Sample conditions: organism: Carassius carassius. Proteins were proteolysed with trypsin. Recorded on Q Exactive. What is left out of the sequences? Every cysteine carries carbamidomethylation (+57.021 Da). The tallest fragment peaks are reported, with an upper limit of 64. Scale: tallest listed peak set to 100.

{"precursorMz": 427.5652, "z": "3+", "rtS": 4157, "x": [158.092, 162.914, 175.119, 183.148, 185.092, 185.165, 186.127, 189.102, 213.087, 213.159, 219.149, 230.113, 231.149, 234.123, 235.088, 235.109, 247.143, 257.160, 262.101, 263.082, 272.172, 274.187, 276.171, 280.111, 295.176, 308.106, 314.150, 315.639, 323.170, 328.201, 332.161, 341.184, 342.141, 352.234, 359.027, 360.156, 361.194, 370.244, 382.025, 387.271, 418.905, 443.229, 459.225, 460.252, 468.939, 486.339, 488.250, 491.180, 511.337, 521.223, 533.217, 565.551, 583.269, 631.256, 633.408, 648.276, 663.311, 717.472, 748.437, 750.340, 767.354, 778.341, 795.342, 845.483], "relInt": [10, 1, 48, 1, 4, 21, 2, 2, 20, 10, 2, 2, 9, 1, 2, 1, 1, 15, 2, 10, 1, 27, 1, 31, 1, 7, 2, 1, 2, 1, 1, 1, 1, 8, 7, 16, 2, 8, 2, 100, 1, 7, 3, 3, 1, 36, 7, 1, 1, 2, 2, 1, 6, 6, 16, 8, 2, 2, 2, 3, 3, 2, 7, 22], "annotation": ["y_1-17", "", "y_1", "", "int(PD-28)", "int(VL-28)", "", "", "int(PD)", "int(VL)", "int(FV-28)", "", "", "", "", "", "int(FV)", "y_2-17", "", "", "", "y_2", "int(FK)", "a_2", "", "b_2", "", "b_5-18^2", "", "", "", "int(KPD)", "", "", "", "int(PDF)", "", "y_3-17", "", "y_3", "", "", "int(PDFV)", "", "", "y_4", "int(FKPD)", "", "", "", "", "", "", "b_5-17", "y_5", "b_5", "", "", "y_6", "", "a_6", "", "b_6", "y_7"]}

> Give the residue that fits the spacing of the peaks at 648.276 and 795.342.
Delta = 147.066; match: phenylalanine (F) (residue mass 147.068).

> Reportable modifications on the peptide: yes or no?
No, nothing to report.

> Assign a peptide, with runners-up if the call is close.
CFKPDFVLVR (0.99)